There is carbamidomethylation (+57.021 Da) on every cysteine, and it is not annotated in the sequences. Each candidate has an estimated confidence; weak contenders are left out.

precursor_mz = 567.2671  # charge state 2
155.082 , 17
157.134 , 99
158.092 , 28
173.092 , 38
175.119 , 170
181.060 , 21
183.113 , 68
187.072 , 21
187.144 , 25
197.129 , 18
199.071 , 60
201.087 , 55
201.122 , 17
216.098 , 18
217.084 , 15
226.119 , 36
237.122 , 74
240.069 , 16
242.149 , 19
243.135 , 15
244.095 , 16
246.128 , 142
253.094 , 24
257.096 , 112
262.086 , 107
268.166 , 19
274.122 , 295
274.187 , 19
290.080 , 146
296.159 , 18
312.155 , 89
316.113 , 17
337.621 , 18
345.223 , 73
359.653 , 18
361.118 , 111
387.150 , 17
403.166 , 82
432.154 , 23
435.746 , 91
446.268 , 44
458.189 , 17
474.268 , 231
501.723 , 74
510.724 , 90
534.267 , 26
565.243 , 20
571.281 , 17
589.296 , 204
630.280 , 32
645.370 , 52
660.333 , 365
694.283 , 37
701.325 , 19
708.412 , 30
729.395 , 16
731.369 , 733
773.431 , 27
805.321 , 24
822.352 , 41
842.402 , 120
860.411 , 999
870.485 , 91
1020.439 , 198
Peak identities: 175.119 = y1+, 274.187 = y2+, 345.223 = y3+, 474.268 = y4+, 589.296 = y5+, 660.333 = y6+, 731.369 = y7+, 860.411 = y8+, 1020.439 = y9+, 510.724 = y9++, 274.122 = b2+, 403.166 = b3+, 158.092 = y1-NH3+, 571.281 = y5-H2O+, 842.402 = y8-H2O+, 501.723 = y9-H2O++, 246.128 = a2+, 173.092 = int(EA-CO), 187.072 = int(AD), 201.087 = int(EA), 262.086 = int(CE-CO), 290.080 = int(CE), 316.113 = int(ADE), 361.118 = int(CEA), 387.150 = int(EAAD), 432.154 = int(CEAA)
Top candidate: LCEAADEAVR
Certainty: high, 99%
Mods: only the fixed ones
Molecular formula: C45H76N14O18S
Precursor mass error: +1.2 ppm
Intensity explained: 76%
Measured neutral mass: 1132.520 Da
Order not shown by the fragments: none

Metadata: Organism(s): Nicotiana benthamiana. Experimental condition: material: leaf; treatment: biotin labelling; time: 30 min; extract: streptavidin enrichment of biotinylated proteins. The proteins were cleaved with trypsin. How were the spectra acquired? On Q Exactive, using HCD.